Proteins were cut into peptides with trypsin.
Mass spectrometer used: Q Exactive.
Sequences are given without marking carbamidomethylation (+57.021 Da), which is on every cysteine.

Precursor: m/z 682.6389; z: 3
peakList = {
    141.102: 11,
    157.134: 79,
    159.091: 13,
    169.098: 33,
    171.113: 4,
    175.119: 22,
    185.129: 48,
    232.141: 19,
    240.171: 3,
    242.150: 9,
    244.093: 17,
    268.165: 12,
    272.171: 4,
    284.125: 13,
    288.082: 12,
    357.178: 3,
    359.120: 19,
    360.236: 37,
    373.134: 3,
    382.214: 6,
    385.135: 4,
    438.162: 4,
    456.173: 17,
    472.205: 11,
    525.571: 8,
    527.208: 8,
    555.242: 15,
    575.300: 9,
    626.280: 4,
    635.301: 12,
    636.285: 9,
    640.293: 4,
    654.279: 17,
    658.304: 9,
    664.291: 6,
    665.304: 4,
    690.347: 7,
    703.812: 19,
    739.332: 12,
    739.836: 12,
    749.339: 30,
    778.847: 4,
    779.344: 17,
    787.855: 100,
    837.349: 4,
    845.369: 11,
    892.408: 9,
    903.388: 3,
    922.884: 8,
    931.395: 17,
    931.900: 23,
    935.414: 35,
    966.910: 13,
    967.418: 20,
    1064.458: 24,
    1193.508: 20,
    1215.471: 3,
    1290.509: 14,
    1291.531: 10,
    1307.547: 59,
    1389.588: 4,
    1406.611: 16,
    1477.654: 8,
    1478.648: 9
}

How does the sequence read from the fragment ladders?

Given a precursor m/z of 682.6389 and a charge of 3+, the neutral mass equals 2044.895 Da.

For the y series, read from the C-terminus and start from water plus a proton (19.018):
y1 175.119: +156.101 = R
y2 232.141: +57.022 = G
y3 360.236: +128.095 = K
y5 635.301: +275.065 = a gap, perhaps C(+57.02) + D
y6 749.339: +114.038 = N
y7 935.414: +186.075 = W
y8 1064.458: +129.044 = E
y9 1193.508: +129.050 = E
y10 1307.547: +114.039 = N
y11 1406.611: +99.064 = V
y12 1477.654: +71.043 = A
Difference between MH+ and the last y ion: 568.25 = an unread stretch

b ions in order from the N-terminus, measured from a proton (1.007):
b2 185.129: +184.122 = a gap, perhaps A + L/I
b3 242.150: +57.021 = G
b4 357.178: +115.028 = D
b5 472.205: +115.027 = D
b7 640.293: +168.088 = a gap, perhaps A + P

From b 472.205, y 1477.654 and the neutral mass: 97.05 = P

Result: <gap 184.122>GDDPAVNEEWN<gap 275.065>KGR, incomplete where a mass is shown.

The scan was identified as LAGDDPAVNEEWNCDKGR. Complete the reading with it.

184.122: LA, 184.121 by calculation
275.065: C(+57.02)D, 275.058 by calculation
The peptide's calculated mass is 2044.891 Da.

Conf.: secure
Identified fragments:
175.119	y1
232.141	y2
360.236	y3
635.301	y5
749.339	y6
935.414	y7
1064.458	y8
1193.508	y9
1307.547	y10
654.279	y10²⁺
1406.611	y11
703.812	y11²⁺
1477.654	y12
739.332	y12²⁺
787.855	y13²⁺
845.369	y14²⁺
931.395	y16²⁺
966.910	y17²⁺
185.129	b2
242.150	b3
357.178	b4
472.205	b5
640.293	b7
1290.509	y10-NH3
1389.588	y11-NH3
778.847	y13-H2O²⁺
779.344	y13-NH3²⁺
922.884	y16-NH3²⁺
157.134	a2
141.102	internal PA-CO
169.098	internal PA
171.113	internal AV
244.093	internal NE
268.165	internal PAV
284.125	internal DPA
288.082	internal GDD
359.120	internal AGDD
373.134	internal NEE
385.135	internal GDDP
159.091	imm(W)
739.836	y12²⁺ iso1
931.900	y16²⁺ iso1
967.418	y17²⁺ iso1
1478.648	y12 iso1